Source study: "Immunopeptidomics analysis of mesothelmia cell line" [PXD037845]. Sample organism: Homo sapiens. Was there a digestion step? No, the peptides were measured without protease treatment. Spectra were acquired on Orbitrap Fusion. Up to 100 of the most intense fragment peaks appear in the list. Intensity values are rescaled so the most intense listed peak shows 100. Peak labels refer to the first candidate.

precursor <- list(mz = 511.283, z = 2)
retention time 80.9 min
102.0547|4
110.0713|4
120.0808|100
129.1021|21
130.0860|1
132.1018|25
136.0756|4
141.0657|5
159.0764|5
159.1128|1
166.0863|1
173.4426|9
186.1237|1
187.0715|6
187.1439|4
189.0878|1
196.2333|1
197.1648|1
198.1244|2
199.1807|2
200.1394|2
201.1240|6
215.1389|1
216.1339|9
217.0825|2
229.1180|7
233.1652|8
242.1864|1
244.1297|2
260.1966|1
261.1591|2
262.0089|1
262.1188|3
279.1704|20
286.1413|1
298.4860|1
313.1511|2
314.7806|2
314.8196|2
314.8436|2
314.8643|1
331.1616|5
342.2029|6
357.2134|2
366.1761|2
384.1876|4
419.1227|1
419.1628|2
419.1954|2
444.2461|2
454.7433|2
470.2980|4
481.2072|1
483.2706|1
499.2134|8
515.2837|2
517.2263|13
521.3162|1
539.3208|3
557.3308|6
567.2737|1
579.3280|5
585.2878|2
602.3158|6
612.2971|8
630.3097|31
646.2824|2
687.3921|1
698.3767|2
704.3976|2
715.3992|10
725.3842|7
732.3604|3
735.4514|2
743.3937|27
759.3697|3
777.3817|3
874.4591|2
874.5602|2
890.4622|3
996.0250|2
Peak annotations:
| m/z | ion |
|---|---|
| 132.1018 | y1 +I |
| 279.1704 | y2 +F |
| 244.1297 | b2 +KD |
| 357.2134 | b3 +L |
| 444.2461 | b4 +S |
| 515.2837 | b5 +A |
| 743.3937 | b7 +LD |
| 890.4622 | b8 +F |
| 261.1591 | y2-18 |
| 725.3842 | b7-18 |
| 216.1339 | a2 |
| 715.3992 | a7 |
| 141.0657 | int(SA-18) |
| 159.0764 | int(SA) |
| 201.1240 | int(LS) |
| 229.1180 | int(DL) |
| 120.0808 | F immonium |
Candidates, best first:
1. KDLSALDFI, 70%
2. KDLSADLFI, 30%
Two adjacent residues could be the other way round.
Neutral mass: 1020.551 Da